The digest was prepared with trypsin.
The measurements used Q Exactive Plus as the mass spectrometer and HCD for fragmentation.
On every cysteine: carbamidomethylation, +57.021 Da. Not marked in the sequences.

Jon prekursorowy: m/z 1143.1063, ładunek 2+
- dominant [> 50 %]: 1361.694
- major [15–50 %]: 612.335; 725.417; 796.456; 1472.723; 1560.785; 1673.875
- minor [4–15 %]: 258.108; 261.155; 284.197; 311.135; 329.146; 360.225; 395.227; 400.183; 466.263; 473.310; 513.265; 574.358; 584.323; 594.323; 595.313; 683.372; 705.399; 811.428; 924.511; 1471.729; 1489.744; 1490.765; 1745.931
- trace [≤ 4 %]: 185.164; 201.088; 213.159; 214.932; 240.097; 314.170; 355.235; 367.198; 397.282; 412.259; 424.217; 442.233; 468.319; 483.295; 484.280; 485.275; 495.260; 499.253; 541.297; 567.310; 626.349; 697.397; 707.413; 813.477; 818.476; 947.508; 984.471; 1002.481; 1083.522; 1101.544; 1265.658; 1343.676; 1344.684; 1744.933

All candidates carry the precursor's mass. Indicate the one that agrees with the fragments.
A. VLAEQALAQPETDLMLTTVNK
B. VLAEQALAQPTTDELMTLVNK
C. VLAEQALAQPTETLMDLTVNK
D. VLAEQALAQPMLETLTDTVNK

The answer is B. Per candidate, the matched b and y ions number 14 for A, 19 for B, 15 for C and 15 for D.

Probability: 99%
Assigned peaks: a2 at 185.16, int AE at 201.09, b2 at 213.16, int EQ-H2O at 240.10, int EQ at 258.11, y2 at 261.16, b3 at 284.20, int AEQ-H2O at 311.14, int LAE at 314.17, int AEQ at 329.15, y3 at 360.23, b4-H2O at 395.23, int AEQA at 400.18, y4 at 473.31, b5 at 541.30, y5 at 574.36, b6-H2O at 594.32, b6-NH3 at 595.31, b6 at 612.34, y6 at 705.40, b7-H2O at 707.41, b7 at 725.42, b8 at 796.46, y7 at 818.48, b9 at 924.51, y8 at 947.51, y12-H2O at 1343.68, y12-NH3 at 1344.68, y12 at 1361.69, y13-H2O at 1471.73, y13-NH3 at 1472.72, y13 at 1489.74, y14 at 1560.79, y15 at 1673.88, y16 at 1744.93, y16 isotope at 1745.93